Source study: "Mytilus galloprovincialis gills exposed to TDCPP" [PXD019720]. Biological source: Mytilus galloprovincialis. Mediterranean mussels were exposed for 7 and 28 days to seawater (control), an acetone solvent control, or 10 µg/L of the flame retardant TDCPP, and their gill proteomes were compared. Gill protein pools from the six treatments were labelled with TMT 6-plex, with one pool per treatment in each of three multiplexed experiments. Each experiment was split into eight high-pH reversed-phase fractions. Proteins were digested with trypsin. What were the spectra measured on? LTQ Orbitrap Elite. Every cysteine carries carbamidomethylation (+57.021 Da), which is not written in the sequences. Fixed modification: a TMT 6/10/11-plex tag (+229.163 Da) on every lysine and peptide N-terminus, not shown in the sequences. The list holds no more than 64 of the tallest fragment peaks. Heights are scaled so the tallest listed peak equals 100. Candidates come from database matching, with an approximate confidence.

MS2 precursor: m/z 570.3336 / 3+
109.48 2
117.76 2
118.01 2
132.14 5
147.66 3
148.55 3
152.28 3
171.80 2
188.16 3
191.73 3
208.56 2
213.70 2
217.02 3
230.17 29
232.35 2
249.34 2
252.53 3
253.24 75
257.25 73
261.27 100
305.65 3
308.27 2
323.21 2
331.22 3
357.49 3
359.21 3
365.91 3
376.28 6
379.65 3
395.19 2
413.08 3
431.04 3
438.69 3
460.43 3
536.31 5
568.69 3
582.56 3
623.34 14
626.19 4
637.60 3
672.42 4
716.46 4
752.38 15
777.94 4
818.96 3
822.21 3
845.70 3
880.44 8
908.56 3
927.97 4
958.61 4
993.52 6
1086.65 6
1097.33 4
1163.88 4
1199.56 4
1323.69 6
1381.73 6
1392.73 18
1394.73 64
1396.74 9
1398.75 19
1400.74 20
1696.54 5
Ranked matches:
* EKLQESCK	0.90
Mods: only the fixed ones
Formula: C65[13C]12H132N15[15N]3O22S
Error: -0.5 ppm
Share of listed intensity explained: 16%
Cleavages seen: 7 of 7
Species: Mytilus galloprovincialis
Neutral mass: 1707.979 Da
Order not fixed by the main ion series: none
Annotation: 230.17 = cleaved tag | 331.22 = a1 | 359.21 = b1 | 376.28 = y1 | 536.31 = y2 | 623.34 = y3 | 716.46 = b2 | 752.38 = y4 | 880.44 = y5 | 993.52 = y6 | 1086.65 = b5